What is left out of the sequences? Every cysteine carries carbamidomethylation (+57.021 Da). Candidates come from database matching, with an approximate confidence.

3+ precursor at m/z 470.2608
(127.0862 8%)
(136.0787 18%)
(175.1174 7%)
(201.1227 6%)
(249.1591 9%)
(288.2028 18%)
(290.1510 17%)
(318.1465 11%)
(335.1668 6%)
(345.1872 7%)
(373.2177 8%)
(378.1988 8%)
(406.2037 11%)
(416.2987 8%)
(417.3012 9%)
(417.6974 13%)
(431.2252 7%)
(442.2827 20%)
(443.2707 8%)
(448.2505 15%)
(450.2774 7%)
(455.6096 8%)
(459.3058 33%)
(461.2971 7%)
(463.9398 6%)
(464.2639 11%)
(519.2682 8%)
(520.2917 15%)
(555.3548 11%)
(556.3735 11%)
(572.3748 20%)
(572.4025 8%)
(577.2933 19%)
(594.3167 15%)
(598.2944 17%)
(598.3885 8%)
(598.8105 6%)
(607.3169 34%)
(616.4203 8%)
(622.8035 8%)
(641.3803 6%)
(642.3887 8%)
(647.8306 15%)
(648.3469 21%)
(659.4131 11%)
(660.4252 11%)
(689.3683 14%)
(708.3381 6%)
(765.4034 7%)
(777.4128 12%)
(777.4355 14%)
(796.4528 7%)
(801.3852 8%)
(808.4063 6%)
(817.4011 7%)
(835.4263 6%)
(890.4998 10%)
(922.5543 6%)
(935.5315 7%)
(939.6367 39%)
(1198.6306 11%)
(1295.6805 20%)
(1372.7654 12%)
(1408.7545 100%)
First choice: LPNGHLGISFTPR (99%)
Elemental formula: C64H101N19O17
Share of listed intensity explained: 33%
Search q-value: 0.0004
Observed mass: 1407.761 Da
Fragment assignments: {"175.1174": "y1", "373.2177": "y3", "520.2917": "y4", "607.3169": "y5", "777.4355": "y7", "890.4998": "y8", "1198.6306": "y11", "1295.6805": "y12", "648.3469": "y12^2", "519.2682": "b5", "689.3683": "b7", "345.1872": "b7^2", "464.2639": "parent-H2O^3", "1408.7545": "parent"}

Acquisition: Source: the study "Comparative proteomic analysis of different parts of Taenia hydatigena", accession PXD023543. The sample was sourced from Taenia hydatigena. The study compares the proteomes of two parts of the larval cyst (Cysticercus tenuicollis) of the canine tapeworm Taenia hydatigena: the scolex (CS) and the cyst without the scolex (CWS). The cysts were collected from the mesentery of slaughtered sheep and profiled by label-free LC-MS/MS, with selected proteins validated by Western blotting. Cleavage enzyme: trypsin. Which instrument? TripleTOF 5600.